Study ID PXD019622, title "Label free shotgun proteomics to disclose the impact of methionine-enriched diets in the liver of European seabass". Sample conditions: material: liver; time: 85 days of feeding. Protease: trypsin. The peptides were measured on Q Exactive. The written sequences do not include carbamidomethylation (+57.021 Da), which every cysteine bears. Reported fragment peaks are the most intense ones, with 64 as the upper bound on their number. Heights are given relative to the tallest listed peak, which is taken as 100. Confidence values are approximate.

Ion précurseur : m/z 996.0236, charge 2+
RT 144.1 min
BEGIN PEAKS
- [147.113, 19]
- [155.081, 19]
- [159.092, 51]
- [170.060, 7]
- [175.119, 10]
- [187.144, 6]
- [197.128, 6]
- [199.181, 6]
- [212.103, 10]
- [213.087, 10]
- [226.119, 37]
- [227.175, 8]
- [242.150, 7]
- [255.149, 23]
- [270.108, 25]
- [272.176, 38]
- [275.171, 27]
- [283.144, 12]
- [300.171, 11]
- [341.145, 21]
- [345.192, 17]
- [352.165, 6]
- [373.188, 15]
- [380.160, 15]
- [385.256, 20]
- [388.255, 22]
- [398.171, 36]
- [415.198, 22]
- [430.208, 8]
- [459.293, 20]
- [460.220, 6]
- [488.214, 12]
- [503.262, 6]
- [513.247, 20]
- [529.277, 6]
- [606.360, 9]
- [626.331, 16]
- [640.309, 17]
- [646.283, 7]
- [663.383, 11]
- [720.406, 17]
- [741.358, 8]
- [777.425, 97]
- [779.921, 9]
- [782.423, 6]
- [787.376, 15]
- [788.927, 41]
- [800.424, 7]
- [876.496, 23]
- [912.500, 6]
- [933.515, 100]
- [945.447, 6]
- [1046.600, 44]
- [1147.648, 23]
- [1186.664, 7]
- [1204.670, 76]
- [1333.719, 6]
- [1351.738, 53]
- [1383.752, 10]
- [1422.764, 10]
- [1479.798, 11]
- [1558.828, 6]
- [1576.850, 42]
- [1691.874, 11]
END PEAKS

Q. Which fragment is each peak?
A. 147.11 = y1 +K; 275.17 = y3 +GA; 388.26 = y4 +L; 459.29 = y5 +A; 606.36 = y6 +F; 663.38 = y7 +G; 720.41 = y8 +G; 777.43 = y9 +G; 876.50 = y10 +V; 933.52 = y11 +G; 1046.60 = y12 +L; 1147.65 = y13 +T; 1204.67 = y14 +G; 1351.74 = y15 +F; 1422.76 = y16 +A; 1479.80 = y17 +G; 1576.85 = y18 +P; 788.93 = y18++; 1691.87 = y19 +D; 300.17 = b2 +WL; 415.20 = b3 +D; 640.31 = b6 +PGA; 787.38 = b7 +F; 945.45 = b9 +GT; 1186.66 = y14-H2O; 1333.72 = y15-H2O; 1558.83 = y18-H2O; 779.92 = y18-H2O++; 272.18 = a2; 155.08 = int PG; 213.09 = int DP; 226.12 = int PGA; 242.15 = int ALG; 270.11 = int DPG; 341.15 = int DPGA; 373.19 = int PGAF; 430.21 = int PGAFG; 159.09 = Imm-W

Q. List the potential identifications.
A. WLDPGAFGTLGVGGGFALGAK (very strong)

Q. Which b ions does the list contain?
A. b2, b3, b6, b7 and b9.

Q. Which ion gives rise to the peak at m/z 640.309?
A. Assignment for m/z 640.309: b6, i.e. the first 6 residues (WLDPGA), charge 1+.